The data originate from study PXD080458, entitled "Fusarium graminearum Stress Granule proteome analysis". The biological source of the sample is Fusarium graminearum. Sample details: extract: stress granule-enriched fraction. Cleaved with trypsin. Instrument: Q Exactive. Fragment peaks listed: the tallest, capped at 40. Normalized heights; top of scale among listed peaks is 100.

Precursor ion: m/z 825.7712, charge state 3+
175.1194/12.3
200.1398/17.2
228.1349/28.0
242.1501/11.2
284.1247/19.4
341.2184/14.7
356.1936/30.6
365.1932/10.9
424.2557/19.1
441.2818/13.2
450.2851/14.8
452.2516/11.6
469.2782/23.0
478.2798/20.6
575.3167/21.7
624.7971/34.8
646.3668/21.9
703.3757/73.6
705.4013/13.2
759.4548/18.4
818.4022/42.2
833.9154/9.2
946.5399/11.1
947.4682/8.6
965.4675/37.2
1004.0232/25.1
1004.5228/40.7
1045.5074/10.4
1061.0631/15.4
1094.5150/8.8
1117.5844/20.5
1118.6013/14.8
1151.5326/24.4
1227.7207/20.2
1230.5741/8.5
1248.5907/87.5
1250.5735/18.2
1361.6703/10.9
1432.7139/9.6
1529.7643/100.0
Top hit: AGINIINLHPALPGEFDGASAIER
How sure: near certain, 99%
Mods: none
Calculated monoisotopic mass: 2474.2918 Da
Precursor mass error: -0.0 ppm
Share of listed intensity explained: 83%
Protein match: CID domain-containing protein (FUG_LOCUS720, A0A4E9D0D8)
Protein positions: 128-151
What each peak is: 175.1194 [y(1)+]; 200.1398 [internal-IN-CO]; 228.1349 [internal-IN]; 242.1501 [b(3)+]; 284.1247 [internal-PGE]; 341.2184 [internal-INI]; 356.1936 [b(4)+]; 365.1932 [internal-NLH]; 441.2818 [a(5)+]; 452.2516 [b(5)-NH3+]; 469.2782 [b(5)+]; 478.2798 [internal-INLH]; 575.3167 [y(5)+]; 624.7971 [y(12)++]; 703.3757 [y(7)+]; 818.4022 [y(8)+]; 833.9154 [y(16)++]; 965.4675 [y(9)+]; 1004.0232 [y(19)++]; 1004.5228 [y(19)++ 13C]; 1094.5150 [y(10)+]; 1117.5844 [y(21)++]; 1151.5326 [y(11)+]; 1227.7207 [b(12)+]; 1230.5741 [y(12)-H2O+]; 1248.5907 [y(12)+]; 1361.6703 [y(13)+]; 1432.7139 [y(14)+]; 1529.7643 [y(15)+]